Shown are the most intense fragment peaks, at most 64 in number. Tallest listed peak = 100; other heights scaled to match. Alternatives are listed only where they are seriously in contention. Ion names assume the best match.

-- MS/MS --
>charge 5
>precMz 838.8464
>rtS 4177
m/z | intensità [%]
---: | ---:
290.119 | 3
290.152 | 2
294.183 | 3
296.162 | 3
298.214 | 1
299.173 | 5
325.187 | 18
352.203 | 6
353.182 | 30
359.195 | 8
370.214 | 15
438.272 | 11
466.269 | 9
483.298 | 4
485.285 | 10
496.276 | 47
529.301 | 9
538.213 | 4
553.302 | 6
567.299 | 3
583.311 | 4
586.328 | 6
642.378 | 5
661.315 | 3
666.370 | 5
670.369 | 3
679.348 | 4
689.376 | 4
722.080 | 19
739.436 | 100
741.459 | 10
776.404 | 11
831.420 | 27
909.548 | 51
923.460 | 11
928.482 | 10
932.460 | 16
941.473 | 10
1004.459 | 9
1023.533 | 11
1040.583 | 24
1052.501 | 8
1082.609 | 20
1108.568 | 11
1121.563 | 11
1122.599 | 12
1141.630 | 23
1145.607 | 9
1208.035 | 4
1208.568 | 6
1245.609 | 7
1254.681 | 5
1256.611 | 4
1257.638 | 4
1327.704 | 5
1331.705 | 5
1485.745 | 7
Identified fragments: 739.436 = y7; 909.548 = y9; 496.276 = internal PLAVD; 353.182 = b4-NH3; 1040.583 = y10; 1141.630 = y11; 370.214 = b4; 466.269 = b5-NH3; 529.301 = y5; 359.195 = y3; 553.302 = b6-NH3; 352.203 = b4-H2O; 299.173 = b3; 642.378 = y6; 483.298 = b5; 290.119 = internal TMG
Likeliest peptide: QLGAISQQGMSVQLRVPHSEHAKAPMGPLTMGLPLAVDPK
Reliability: fairly confident
Other candidates: nothing close
Chemical formula: C183H305N53O53S3
Share of listed intensity explained: 51%
Organism: Mus musculus
Observed mass: 4189.196 Da

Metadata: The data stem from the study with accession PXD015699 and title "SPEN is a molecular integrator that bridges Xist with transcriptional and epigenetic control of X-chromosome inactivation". In terms of species, the sample is from Mus musculus. The study asks how the Xist-binding protein SPEN mediates gene silencing during X-chromosome loss of activity in mouse embryos and embryonic stem cells. Proteomics after GFP-trap pull-down from nuclear extracts was used to identify protein partners of SPEN's SPOC domain. The digest was prepared with trypsin. Fragment spectra were generated by HCD and measured on Q Exactive HF-X.